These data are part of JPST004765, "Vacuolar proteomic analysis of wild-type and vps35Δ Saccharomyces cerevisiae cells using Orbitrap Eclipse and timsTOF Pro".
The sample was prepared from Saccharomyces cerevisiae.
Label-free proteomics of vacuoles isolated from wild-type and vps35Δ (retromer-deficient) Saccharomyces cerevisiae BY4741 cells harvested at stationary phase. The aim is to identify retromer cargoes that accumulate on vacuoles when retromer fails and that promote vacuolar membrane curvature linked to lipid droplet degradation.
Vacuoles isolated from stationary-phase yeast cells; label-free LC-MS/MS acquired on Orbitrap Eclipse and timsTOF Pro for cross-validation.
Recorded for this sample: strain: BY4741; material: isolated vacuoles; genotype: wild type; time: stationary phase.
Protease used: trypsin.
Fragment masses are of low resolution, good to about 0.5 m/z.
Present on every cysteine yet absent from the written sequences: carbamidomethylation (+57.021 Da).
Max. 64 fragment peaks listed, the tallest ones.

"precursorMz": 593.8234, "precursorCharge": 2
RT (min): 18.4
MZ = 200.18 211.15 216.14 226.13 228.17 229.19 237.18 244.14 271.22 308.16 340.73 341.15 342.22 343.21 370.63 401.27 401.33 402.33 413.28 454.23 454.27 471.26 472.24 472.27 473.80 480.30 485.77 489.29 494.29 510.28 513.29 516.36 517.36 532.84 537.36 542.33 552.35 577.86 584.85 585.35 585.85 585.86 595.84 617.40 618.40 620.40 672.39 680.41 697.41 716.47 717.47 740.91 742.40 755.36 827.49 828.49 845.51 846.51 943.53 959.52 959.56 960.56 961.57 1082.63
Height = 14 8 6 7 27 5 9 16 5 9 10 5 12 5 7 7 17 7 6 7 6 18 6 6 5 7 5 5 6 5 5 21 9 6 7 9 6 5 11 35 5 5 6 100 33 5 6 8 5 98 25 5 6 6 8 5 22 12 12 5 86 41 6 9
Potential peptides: {"NLNEVTDLIR": "firm"}
Monoisotopic mass: 1185.6354 Da
Error: -2.6 ppm
Matched intensity: 68%
Source protein: Repressible alkaline phosphatase (PHO8, P11491)
Residues: 528-537
Organism: Saccharomyces cerevisiae
Neutral mass: 1185.632 Da
Specificity: one end was not made by the enzyme
Peak annotations:
- 200.18: a2
- 211.15: b2-NH3
- 228.17: b2
- 271.22: y2-NH3
- 342.22: b3
- 401.33: y3
- 402.33: y3 13C
- 454.23: b4-NH3
- 471.26: b4
- 472.24: b4 13C
- 480.30: y8++
- 516.36: y4
- 517.36: y4 13C
- 542.33: a5
- 552.35: b5-H2O
- 584.85: prec-H2O++
- 617.40: y5
- 618.40: y5 13C
- 716.47: y6
- 717.47: y6 13C
- 827.49: y7-H2O
- 845.51: y7
- 846.51: y7 13C
- 959.56: y8
- 960.56: y8 13C